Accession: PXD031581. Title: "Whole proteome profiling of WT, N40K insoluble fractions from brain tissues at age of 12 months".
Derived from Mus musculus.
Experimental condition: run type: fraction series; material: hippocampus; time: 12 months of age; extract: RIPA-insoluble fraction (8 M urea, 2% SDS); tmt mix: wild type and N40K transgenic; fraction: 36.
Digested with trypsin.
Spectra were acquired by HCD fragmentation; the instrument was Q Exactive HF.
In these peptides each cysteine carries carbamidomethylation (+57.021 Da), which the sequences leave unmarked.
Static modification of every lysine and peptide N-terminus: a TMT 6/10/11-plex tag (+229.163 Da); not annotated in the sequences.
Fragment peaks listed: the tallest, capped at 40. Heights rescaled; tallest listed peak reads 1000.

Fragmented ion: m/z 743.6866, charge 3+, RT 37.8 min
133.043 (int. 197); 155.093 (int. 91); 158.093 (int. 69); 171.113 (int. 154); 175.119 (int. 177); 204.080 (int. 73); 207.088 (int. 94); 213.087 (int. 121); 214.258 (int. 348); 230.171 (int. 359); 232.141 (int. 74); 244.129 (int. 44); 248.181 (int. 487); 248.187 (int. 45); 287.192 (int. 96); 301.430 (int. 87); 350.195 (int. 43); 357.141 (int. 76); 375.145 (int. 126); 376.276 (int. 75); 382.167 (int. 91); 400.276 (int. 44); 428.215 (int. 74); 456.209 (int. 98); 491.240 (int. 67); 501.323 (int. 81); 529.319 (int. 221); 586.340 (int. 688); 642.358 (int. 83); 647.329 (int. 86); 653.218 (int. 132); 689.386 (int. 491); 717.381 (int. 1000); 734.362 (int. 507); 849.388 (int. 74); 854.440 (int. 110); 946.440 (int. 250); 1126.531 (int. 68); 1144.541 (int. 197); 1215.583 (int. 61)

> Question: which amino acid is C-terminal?
Arginine, written R.

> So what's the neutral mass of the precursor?
Neutral mass = 3 × (m/z − 1.00728) = 2228.038 Da.

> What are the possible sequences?
GLEGMHCAPTPDSGVVCGR - almost certain

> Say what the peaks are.
y(1) 175.12
y(2) 232.14
y(4) 491.24
y(6) 647.33
y(7) 734.36
y(8) 849.39
y(9) 946.44
y(11) 1144.54
y(12) 1215.58
b(1) 287.19
b(2) 400.28
b(3) 529.32
b(4) 586.34
b(5) 717.38
b(6) 854.44
y(1)-NH3 158.09
y(3)-NH3 375.15
y(11)-H2O 1126.53
a(3) 501.32
a(5) 689.39
int(PD) 213.09
int(SGV) 244.13
int(PDSG) 357.14
int(PDSGV) 456.21
C(cam) immonium 133.04
tag ion 230.17